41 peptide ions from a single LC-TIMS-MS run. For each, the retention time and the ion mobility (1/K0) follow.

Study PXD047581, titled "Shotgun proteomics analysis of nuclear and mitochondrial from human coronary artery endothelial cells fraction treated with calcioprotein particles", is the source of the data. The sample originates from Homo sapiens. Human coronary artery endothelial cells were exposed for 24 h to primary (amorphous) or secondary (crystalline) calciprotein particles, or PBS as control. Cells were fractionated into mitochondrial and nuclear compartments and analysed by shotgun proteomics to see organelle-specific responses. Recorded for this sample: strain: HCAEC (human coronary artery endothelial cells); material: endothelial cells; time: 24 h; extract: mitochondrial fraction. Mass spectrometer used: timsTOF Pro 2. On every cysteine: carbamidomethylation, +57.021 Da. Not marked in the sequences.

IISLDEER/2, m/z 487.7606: 18.0 min, 1/K0 0.841
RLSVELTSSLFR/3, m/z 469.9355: 35.1 min, 1/K0 0.804
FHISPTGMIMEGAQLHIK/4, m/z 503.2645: 38.0 min, 1/K0 0.830
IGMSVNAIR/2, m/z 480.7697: 21.4 min, 1/K0 0.803
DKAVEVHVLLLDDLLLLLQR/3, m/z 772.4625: 53.9 min, 1/K0 0.928
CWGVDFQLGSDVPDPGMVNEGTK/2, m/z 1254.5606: 45.2 min, 1/K0 1.292
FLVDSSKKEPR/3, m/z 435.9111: 9.9 min, 1/K0 0.756
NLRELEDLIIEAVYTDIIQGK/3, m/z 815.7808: 54.4 min, 1/K0 1.035
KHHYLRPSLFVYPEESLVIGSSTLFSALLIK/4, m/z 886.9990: 51.8 min, 1/K0 1.104
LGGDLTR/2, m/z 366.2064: 11.1 min, 1/K0 0.725
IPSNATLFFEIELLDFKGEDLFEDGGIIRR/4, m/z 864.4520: 52.4 min, 1/K0 1.062
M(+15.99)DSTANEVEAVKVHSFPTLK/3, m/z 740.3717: 27.7 min, 1/K0 0.924
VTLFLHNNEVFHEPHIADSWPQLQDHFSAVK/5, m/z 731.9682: 42.0 min, 1/K0 0.964
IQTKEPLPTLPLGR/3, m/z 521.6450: 30.9 min, 1/K0 0.741
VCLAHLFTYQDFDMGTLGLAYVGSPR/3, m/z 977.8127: 50.9 min, 1/K0 1.197
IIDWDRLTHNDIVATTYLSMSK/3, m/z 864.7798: 44.5 min, 1/K0 1.002
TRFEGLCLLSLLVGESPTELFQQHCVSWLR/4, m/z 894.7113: 52.9 min, 1/K0 1.089
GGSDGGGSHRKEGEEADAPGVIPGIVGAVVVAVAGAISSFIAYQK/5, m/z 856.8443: 54.6 min, 1/K0 0.940
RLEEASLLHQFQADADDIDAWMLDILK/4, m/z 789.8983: 53.6 min, 1/K0 0.917
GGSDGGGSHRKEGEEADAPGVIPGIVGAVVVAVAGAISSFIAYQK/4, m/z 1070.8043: 54.6 min, 1/K0 1.225
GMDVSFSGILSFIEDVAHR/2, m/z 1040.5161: 53.9 min, 1/K0 1.315
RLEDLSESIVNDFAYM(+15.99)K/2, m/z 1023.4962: 40.8 min, 1/K0 1.181
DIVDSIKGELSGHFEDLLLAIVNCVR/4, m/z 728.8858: 54.5 min, 1/K0 0.956
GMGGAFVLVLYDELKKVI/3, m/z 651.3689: 53.9 min, 1/K0 0.947
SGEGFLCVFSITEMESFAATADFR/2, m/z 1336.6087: 53.5 min, 1/K0 1.353
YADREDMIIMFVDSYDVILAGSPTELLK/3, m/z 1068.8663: 53.9 min, 1/K0 1.209
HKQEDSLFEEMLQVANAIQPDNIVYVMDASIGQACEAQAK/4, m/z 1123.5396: 54.2 min, 1/K0 1.006
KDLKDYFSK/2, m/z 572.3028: 15.7 min, 1/K0 0.872
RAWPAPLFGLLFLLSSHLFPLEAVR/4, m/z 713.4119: 54.5 min, 1/K0 0.970
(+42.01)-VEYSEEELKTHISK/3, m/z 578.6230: 25.8 min, 1/K0 0.822
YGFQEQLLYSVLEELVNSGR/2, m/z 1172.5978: 54.4 min, 1/K0 1.272
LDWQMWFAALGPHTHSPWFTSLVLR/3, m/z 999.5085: 52.4 min, 1/K0 1.125
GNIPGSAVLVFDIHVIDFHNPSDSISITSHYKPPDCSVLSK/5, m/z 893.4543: 47.5 min, 1/K0 1.047
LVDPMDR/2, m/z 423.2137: 16.3 min, 1/K0 0.754
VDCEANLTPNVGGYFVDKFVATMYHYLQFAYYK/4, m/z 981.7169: 54.1 min, 1/K0 1.151
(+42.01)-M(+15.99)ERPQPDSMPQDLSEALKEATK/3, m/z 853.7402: 38.8 min, 1/K0 1.038
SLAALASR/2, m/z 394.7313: 14.7 min, 1/K0 0.736
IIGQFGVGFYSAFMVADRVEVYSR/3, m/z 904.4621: 50.7 min, 1/K0 1.131
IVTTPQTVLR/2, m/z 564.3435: 21.9 min, 1/K0 0.857
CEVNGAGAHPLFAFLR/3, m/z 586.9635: 38.4 min, 1/K0 0.818
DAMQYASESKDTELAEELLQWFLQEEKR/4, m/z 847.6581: 52.4 min, 1/K0 1.037